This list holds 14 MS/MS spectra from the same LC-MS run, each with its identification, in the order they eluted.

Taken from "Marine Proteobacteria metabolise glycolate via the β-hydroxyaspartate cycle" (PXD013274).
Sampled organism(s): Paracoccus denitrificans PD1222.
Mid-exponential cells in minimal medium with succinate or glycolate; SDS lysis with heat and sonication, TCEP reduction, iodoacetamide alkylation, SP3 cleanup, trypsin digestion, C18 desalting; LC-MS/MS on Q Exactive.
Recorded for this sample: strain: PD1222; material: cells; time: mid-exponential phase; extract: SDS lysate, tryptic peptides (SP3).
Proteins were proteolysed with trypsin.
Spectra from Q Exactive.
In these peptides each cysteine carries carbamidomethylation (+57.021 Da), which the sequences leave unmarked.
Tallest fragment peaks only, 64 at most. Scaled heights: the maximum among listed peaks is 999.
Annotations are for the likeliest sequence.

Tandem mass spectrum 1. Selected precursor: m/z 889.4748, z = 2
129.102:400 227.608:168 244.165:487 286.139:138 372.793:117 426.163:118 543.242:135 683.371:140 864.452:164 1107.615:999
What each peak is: 244.165 y(2), 683.371 y(7), 1107.615 y(12), 286.139 b(3), 543.242 b(6), 129.102 y(1)-H2O
ID: ADVEGAKPGAAKPAAEAPK
How sure: 90%
Chemical formula: C77H128N22O26
Cleavages seen: 5 of 18
Taxon: Paracoccus denitrificans

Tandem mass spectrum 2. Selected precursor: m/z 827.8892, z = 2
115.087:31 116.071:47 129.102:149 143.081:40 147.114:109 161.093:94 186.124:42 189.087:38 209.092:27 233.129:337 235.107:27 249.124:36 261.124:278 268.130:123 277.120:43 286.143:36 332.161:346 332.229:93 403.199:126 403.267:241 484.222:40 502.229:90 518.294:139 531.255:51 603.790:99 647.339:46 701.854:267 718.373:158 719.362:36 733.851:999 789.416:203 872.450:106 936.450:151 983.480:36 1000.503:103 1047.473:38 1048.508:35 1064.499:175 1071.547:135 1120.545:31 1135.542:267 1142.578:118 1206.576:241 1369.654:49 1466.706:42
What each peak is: 147.114 y(1), 332.229 y(3), 403.267 y(4), 518.294 y(5), 647.339 y(6), 718.373 y(7), 789.416 y(8), 936.450 y(9), 1064.499 y(10), 1135.542 y(11), 1206.576 y(12), 603.790 y(12)++, 1369.654 y(13), 1466.706 y(14), 733.851 y(14)++, 189.087 b(2), 286.143 b(3), 129.102 y(1)-H2O, 872.450 y(9)-CH4SO, 1000.503 y(10)-CH4SO, 1047.473 y(10)-NH3, 1071.547 y(11)-CH4SO, 1142.578 y(12)-CH4SO, 701.854 y(14)-CH4SO++, 268.130 b(3)-H2O, 502.229 b(5)-H2O, 161.093 a(2), 115.087 internal AA-CO, 143.081 internal AA, 186.124 internal GK, 233.129 internal PY-CO, 235.107 internal YA, 261.124 internal PY, 332.161 internal PYA, 403.199 internal PYAA, 531.255 internal PYAAQ
ID: STPYAAQM(ox)AAEDAGKK
How sure: 99%
Chemical formula: C69H111N19O26S
Cleavages seen: 13 of 15
Taxon: Paracoccus denitrificans

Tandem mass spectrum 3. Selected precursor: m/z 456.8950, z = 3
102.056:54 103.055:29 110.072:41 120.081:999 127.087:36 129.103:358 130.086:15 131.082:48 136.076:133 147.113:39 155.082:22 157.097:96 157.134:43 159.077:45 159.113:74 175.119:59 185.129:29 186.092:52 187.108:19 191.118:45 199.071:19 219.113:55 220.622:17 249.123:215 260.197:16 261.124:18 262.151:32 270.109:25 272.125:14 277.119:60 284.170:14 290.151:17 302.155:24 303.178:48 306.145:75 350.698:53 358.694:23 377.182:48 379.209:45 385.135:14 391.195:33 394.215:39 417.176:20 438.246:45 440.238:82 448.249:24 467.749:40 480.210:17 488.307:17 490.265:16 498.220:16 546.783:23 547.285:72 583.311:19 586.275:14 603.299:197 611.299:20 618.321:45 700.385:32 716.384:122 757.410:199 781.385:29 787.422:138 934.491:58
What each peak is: 175.119 y(1), 303.178 y(2), 440.238 y(3), 220.622 y(3)++, 603.299 y(4), 302.155 y(4)++, 716.384 y(5), 358.694 y(5)++, 787.422 y(6), 394.215 y(6)++, 934.491 y(7), 467.749 y(7)++, 546.783 y(9)++, 611.299 y(10)++, 277.119 b(2), 586.275 y(4)-NH3, 417.176 b(4)-H2O, 249.123 a(2), 131.082 internal SA-CO, 157.134 internal AI-CO, 159.077 internal SA, 185.129 internal AI, 191.118 internal AF-CO, 219.113 internal AF, 290.151 internal AFA, 306.145 internal SAF, 377.182 internal SAFA, 102.056 immonium E, 110.072 immonium H, 120.081 immonium F, 136.076 immonium Y
ID: FESAFAIYHQR
How sure: 99%
Chemical formula: C64H89N17O17
Cleavages seen: 9 of 10
Taxon: Paracoccus denitrificans

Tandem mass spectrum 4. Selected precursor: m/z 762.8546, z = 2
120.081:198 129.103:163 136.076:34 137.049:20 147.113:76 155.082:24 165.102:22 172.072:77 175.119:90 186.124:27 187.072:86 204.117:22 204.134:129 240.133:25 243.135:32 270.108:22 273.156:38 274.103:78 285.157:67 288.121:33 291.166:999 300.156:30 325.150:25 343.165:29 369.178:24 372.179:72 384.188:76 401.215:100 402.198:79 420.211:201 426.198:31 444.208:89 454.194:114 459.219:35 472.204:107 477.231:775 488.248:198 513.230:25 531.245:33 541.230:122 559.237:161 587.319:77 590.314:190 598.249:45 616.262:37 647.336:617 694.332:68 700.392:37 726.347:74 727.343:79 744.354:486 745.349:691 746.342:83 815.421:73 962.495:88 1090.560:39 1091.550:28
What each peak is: 175.119 y(1), 401.215 y(3), 488.248 y(4), 587.319 y(5), 700.392 y(6), 815.421 y(7), 962.495 y(8), 1090.560 y(9), 727.343 y(12)++, 187.072 b(2), 288.121 b(3), 384.188 y(3)-NH3, 270.108 b(3)-H2O, 120.081 immonium F
ID: ADTM(ox)QFDLVSPER
How sure: 99%
Chemical formula: C64H101N17O24S
Cleavages seen: 11 of 12
Taxon: Paracoccus denitrificans

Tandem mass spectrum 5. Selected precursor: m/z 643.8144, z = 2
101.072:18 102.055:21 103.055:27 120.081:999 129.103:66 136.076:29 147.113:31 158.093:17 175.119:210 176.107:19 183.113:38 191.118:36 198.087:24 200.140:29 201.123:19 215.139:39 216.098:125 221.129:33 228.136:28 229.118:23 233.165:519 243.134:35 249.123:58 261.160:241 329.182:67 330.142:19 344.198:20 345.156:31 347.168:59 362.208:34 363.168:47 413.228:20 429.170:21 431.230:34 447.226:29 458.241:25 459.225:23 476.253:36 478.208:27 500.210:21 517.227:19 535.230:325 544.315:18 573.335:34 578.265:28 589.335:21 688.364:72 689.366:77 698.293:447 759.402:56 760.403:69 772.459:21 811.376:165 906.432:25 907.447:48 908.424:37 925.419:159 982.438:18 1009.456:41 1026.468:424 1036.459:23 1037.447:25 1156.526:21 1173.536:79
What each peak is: 175.119 y(1), 347.168 y(3), 478.208 y(4), 535.230 y(5), 698.293 y(6), 811.376 y(7), 925.419 y(8), 1026.468 y(9), 1173.536 y(10), 261.160 b(2), 362.208 b(3), 476.253 b(4), 589.335 b(5), 158.093 y(1)-NH3, 330.142 y(3)-NH3, 578.265 y(10)-H2O++, 344.198 b(3)-H2O, 458.241 b(4)-H2O, 459.225 b(4)-NH3, 233.165 a(2), 198.087 internal TN-H2O, 200.140 internal NL-CO, 216.098 internal TN, 221.129 internal FT-CO, 228.136 internal NL, 249.123 internal FT, 329.182 internal TNL, 345.156 internal FTN-H2O, 363.168 internal FTN, 120.081 immonium F, 136.076 immonium Y
ID: IFTNLYGMGDR
How sure: 99%
Chemical formula: C57H87N15O17S
Cleavages seen: 9 of 10
Taxon: Paracoccus denitrificans

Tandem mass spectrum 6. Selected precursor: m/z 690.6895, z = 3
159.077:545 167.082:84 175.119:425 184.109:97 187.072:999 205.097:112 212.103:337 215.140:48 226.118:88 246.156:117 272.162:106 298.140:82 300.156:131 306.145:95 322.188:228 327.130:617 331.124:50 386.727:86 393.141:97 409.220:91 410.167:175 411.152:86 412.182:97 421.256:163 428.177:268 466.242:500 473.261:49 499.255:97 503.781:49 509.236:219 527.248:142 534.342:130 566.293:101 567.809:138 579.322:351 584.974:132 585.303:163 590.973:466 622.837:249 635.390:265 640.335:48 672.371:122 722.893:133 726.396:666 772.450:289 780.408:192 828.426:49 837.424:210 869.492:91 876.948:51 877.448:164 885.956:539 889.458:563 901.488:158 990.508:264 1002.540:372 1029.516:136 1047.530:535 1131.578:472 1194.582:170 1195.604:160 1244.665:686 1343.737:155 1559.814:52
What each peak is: 175.119 y(1), 322.188 y(2), 421.256 y(3), 534.342 y(4), 635.390 y(5), 772.450 y(6), 386.727 y(6)++, 901.488 y(7), 1002.540 y(8), 1131.578 y(9), 566.293 y(9)++, 1244.665 y(10), 622.837 y(10)++, 1343.737 y(11), 672.371 y(11)++, 722.893 y(12)++, 1559.814 y(13), 780.408 y(13)++, 837.424 y(14)++, 885.956 y(15)++, 590.973 y(15)+++, 187.072 b(2), 300.156 b(3), 828.426 y(14)-H2O++, 876.948 y(15)-H2O++, 877.448 y(15)-NH3++, 159.077 a(2), 272.162 a(3), 184.109 internal PN-CO, 212.103 internal PN, 215.140 internal TL, 327.130 internal PND, 331.124 internal NDT, 428.177 internal PNDT, 527.248 internal PNDTV, 640.335 internal PNDTVL
ID: GEIPNDTVLETEHTLVFR
How sure: 99%
Chemical formula: C91H144N24O31
Cleavages seen: 16 of 17
Taxon: Paracoccus denitrificans

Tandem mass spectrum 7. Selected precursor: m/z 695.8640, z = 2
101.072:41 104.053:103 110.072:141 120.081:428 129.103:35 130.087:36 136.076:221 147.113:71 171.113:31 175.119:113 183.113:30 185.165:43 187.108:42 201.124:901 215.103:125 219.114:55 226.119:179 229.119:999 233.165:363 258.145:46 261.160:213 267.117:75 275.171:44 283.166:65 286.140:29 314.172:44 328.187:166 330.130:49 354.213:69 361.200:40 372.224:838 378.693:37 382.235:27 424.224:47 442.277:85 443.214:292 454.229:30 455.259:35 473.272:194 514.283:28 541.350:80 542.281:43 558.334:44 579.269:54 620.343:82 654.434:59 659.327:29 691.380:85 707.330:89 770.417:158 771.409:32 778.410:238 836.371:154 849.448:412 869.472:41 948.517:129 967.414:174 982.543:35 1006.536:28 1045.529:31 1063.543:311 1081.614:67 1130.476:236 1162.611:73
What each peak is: 147.113 y(1), 275.171 y(2), 372.224 y(3), 473.272 y(4), 620.343 y(5), 691.380 y(6), 778.410 y(7), 849.448 y(8), 948.517 y(9), 1063.543 y(10), 1162.611 y(11), 229.119 b(2), 328.187 b(3), 443.214 b(4), 542.281 b(5), 129.103 y(1)-H2O, 130.087 y(1)-NH3, 258.145 y(2)-NH3, 354.213 y(3)-H2O, 455.259 y(4)-H2O, 1045.529 y(10)-H2O, 201.124 a(2), 171.113 internal VA, 187.108 internal VD-CO, 215.103 internal VD, 219.114 internal AF, 226.119 internal PQ, 286.140 internal DVA, 314.172 internal VDV, 101.072 immonium Q, 120.081 immonium F
ID: DLVDVASAFTPQK
How sure: 99%
Chemical formula: C62H99N15O21
Cleavages seen: 11 of 12
Taxon: Paracoccus denitrificans

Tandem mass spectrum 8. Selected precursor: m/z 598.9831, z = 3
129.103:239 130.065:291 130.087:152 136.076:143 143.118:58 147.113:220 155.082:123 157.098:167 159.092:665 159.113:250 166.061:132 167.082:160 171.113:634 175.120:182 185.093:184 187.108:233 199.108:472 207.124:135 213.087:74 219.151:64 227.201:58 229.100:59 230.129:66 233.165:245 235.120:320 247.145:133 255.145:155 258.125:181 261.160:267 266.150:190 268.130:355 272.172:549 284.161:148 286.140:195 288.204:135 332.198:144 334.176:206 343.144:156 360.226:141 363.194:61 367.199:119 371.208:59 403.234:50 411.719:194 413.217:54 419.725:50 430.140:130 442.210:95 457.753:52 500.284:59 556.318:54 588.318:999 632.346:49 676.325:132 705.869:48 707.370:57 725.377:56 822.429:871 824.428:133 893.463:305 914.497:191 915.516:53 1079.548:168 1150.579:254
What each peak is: 147.113 y(1), 360.226 y(3), 588.318 y(5), 725.377 y(6), 363.194 y(6)++, 822.429 y(7), 411.719 y(7)++, 893.463 y(8), 1079.548 y(9), 1150.579 y(10), 705.869 y(12)++, 199.108 b(2), 286.140 b(3), 129.103 y(1)-H2O, 130.087 y(1)-NH3, 268.130 b(3)-H2O, 367.199 b(4)-H2O, 171.113 a(2), 157.098 internal PS-CO, 159.113 internal SV-CO, 167.082 internal PS-H2O, 185.093 internal PS, 187.108 internal SV, 207.124 internal PH-CO, 219.151 internal VF-CO, 229.100 internal PM, 230.129 internal AW-CO, 233.165 internal FL-CO, 235.120 internal PH, 247.145 internal VF, 258.125 internal AW, 261.160 internal FL, 266.150 internal PSV-H2O, 284.161 internal PSV, 332.198 internal FLA, 334.176 internal SVF, 343.144 internal PMN, 371.208 internal LAW, 442.210 internal PMNV, 676.325 internal PHPMNV, 159.092 immonium W
ID: TPSVFLAWAPHPMNVK
How sure: 99%
Chemical formula: C85H127N21O20S
Cleavages seen: 11 of 15
Taxon: Paracoccus denitrificans

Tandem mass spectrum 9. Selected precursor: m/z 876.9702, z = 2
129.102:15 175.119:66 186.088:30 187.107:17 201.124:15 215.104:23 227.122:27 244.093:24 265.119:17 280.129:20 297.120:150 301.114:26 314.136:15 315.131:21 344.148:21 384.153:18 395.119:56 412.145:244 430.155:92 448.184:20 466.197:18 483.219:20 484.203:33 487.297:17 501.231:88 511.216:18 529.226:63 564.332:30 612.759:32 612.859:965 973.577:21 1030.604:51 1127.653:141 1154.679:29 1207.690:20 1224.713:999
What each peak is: 175.119 y(1), 973.577 y(9), 487.297 y(9)++, 1030.604 y(10), 1127.653 y(11), 564.332 y(11)++, 1224.713 y(12), 612.859 y(12)++, 315.131 b(3), 430.155 b(4), 529.226 b(5), 1207.690 y(12)-NH3, 297.120 b(3)-H2O, 412.145 b(4)-H2O, 511.216 b(5)-H2O, 501.231 a(5), 186.088 internal GQ, 187.107 internal DV-CO, 215.104 internal DV, 244.093 internal QD, 301.114 internal GQD
ID: EGQDVPPGPYALALAVR
How sure: 90%
Chemical formula: C79H125N21O24
Cleavages seen: 7 of 16
Taxon: Paracoccus denitrificans

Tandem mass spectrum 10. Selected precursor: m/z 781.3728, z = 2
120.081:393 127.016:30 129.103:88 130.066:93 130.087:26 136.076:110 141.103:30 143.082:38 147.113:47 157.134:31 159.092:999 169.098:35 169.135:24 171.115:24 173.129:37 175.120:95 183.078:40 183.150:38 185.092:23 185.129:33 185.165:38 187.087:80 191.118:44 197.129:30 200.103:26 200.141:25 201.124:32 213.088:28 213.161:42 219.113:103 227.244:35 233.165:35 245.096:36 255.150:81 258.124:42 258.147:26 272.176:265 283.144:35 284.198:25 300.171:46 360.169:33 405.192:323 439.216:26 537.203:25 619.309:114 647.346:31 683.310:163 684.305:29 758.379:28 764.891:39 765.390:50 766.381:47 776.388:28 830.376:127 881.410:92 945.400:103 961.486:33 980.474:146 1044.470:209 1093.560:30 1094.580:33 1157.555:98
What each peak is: 147.113 y(1), 439.216 y(3), 683.310 y(5), 830.376 y(6), 945.400 y(7), 1044.470 y(8), 1157.555 y(9), 219.113 b(2), 405.192 b(3), 129.103 y(1)-H2O, 130.087 y(1)-NH3, 258.147 y(2)-H2O, 619.309 y(5)-CH4SO, 766.381 y(6)-CH4SO, 881.410 y(7)-CH4SO, 980.474 y(8)-CH4SO, 1093.560 y(9)-CH4SO, 191.118 a(2), 185.165 internal IV-CO, 213.161 internal IV, 245.096 internal PM(ox), 258.124 internal AW, 272.176 internal WI-CO, 300.171 internal WI, 537.203 internal PM(ox)YE, 120.081 immonium F, 136.076 immonium Y, 159.092 immonium W
ID: FAWIVDFPM(ox)YEK
How sure: 99%
Chemical formula: C77H104N14O19S
Cleavages seen: 8 of 11
Taxon: Paracoccus denitrificans

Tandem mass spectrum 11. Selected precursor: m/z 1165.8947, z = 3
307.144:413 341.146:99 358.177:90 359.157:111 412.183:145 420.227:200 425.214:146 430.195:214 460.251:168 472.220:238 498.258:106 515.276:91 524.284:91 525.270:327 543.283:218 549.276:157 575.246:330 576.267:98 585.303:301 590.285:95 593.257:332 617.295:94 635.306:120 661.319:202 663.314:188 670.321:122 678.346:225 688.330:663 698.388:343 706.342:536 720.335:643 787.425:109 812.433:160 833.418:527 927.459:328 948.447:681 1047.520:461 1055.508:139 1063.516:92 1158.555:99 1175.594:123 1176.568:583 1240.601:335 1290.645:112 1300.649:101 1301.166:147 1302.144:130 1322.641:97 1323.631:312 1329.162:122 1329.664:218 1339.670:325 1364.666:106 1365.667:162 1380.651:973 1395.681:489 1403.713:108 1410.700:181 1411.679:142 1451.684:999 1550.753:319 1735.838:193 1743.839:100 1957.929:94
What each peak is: 307.144 y(2), 420.227 y(3), 549.276 y(4), 663.314 y(5), 720.335 y(6), 833.418 y(7), 948.447 y(8), 1047.520 y(9), 1176.568 y(10), 1323.631 y(11), 1380.651 y(12), 1451.684 y(13), 1550.753 y(14), 1735.838 y(16), 1395.681 y(25)++, 543.283 b(6), 706.342 b(7), 1063.516 b(10), 1290.645 b(12), 1403.713 b(13), 1158.555 y(10)-H2O, 525.270 b(6)-H2O, 688.330 b(7)-H2O, 1743.839 b(16)-NH3, 678.346 a(7), 358.177 internal YPP, 359.157 internal ATEG, 472.220 internal PPYN, 585.303 internal PPYNL, 698.388 internal PPYNLI
ID: IATEGAYPPYNLINDQGQVAGFEVDLGNELCK
How sure: 99%
Chemical formula: C154H235N39O52S
Cleavages seen: 19 of 31
Taxon: Paracoccus denitrificans

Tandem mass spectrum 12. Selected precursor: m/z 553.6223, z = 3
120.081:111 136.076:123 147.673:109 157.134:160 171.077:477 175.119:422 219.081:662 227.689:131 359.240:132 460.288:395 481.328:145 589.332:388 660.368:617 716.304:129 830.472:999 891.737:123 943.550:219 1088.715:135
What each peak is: 175.119 y(1), 359.240 y(3), 460.288 y(4), 589.332 y(5), 660.368 y(6), 830.472 y(8), 943.550 y(9), 716.304 b(8), 219.081 a(2)
ID: DMGGAANVLGLAETLAR
How sure: 90%
Chemical formula: C69H119N21O24S
Cleavages seen: 7 of 16
Taxon: Paracoccus denitrificans

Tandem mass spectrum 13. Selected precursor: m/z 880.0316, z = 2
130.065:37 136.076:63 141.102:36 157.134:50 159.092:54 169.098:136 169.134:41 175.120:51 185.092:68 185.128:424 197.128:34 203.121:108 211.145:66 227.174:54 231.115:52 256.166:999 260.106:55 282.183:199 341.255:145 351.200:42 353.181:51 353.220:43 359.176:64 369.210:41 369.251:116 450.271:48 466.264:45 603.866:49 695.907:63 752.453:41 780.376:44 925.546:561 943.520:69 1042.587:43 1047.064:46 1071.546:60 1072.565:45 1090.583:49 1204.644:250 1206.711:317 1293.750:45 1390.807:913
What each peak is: 175.120 y(1), 925.546 y(9), 1206.711 y(12), 603.866 y(12)++, 1293.750 y(13), 1390.807 y(14), 695.907 y(14)++, 752.453 y(15)++, 185.128 b(2), 256.166 b(3), 369.251 b(4), 157.134 a(2), 341.255 a(4), 141.102 internal PA-CO, 169.098 internal PA, 185.092 internal PS, 211.145 internal LP, 227.174 internal LI, 282.183 internal ALP, 353.181 internal PSPA, 353.220 internal AALP, 450.271 internal PALPA, 466.264 internal PSPAL
ID: LAALPSPALPALIALGDR
How sure: 90%
Chemical formula: C81H139N21O22
Cleavages seen: 7 of 17
Taxon: Paracoccus denitrificans

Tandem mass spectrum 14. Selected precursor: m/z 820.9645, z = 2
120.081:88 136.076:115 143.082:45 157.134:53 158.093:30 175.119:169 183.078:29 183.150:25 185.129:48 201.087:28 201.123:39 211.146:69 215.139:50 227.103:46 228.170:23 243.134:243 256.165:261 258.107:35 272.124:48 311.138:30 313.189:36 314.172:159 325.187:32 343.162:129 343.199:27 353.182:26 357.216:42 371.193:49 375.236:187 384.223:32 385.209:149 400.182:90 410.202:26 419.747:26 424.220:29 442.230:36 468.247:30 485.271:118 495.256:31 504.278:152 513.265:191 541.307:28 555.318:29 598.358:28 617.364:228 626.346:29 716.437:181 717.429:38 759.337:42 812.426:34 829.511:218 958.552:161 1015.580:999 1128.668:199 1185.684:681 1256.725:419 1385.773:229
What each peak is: 175.119 y(1), 375.236 y(3), 504.278 y(4), 617.364 y(5), 716.437 y(6), 829.511 y(7), 958.552 y(8), 1015.580 y(9), 1128.668 y(10), 1185.684 y(11), 1256.725 y(12), 1385.773 y(13), 143.082 b(2), 256.165 b(3), 385.209 b(4), 513.265 b(6), 626.346 b(7), 812.426 b(9), 158.093 y(1)-NH3, 495.256 b(6)-H2O, 228.170 a(3), 357.216 a(4), 485.271 a(6), 598.358 a(7), 157.134 internal AI-CO, 183.078 internal EA-H2O, 185.129 internal AI, 201.087 internal EA, 201.123 internal SL, 215.139 internal IE-CO, 243.134 internal IE, 258.107 internal EAG, 314.172 internal AIE, 371.193 internal IEAG
ID: AAIEAGLGELVLESLR
How sure: 99%
Chemical formula: C72H125N19O24
Cleavages seen: 13 of 15
Taxon: Paracoccus denitrificans